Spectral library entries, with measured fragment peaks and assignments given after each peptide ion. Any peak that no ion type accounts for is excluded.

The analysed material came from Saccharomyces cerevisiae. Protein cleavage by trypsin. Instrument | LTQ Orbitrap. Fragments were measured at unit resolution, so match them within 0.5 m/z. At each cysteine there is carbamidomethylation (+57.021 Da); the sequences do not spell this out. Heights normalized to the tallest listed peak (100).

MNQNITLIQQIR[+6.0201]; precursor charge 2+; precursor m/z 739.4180
877.62 | 100.0 y7; 730.28 | 52.1 precursor-18^2; 601.25 | 41.1 b5; 776.50 | 27.4 y6;
584.30 | 17.7 b5-17; 616.95 | 13.7 y10^2; 1104.62 | 13.3 y9; 990.71 | 12.1 y8;
702.40 | 10.4 b6; 674.09 | 6.8 y11^2; 374.32 | 6.5 b3
Assignment confidence: 99%

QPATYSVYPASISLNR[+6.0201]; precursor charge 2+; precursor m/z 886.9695
878.01 | 100.0 precursor-18^2; 1026.56 | 30.7 y9; 863.57 | 27.9 y8; 1212.75 | 12.4 y11;
1125.66 | 5.1 y10; 495.38 | 5.0 y4; 544.24 | 4.6 b5-17; 695.54 | 2.3 y6;
1375.71 | 2.2 y12; 864.57 | 1.7 y8 iso1; 608.45 | 1.4 y5; 631.28 | 1.1 b6-17
Assignment confidence: 99%

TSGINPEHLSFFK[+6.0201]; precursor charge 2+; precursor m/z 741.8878
1010.58 | 100.0 y8; 1124.57 | 43.4 y9; 648.16 | 23.1 y11^2; 732.88 | 21.1 precursor-18^2;
647.53 | 17.1 y5; 562.82 | 16.4 y9^2; 1011.63 | 14.3 y8 iso1; 784.51 | 8.5 y6;
455.32 | 7.0 b5-18; 331.16 | 6.6 a4; 1125.65 | 5.5 y9 iso1; 836.57 | 5.5 b8;
473.34 | 4.7 b5; 992.68 | 3.9 y8-18; 506.00 | 3.7 y8^2; 1107.64 | 3.5 y9-17;
619.43 | 3.4 y10^2; 1106.59 | 2.8 y9-18
Assignment confidence: 99%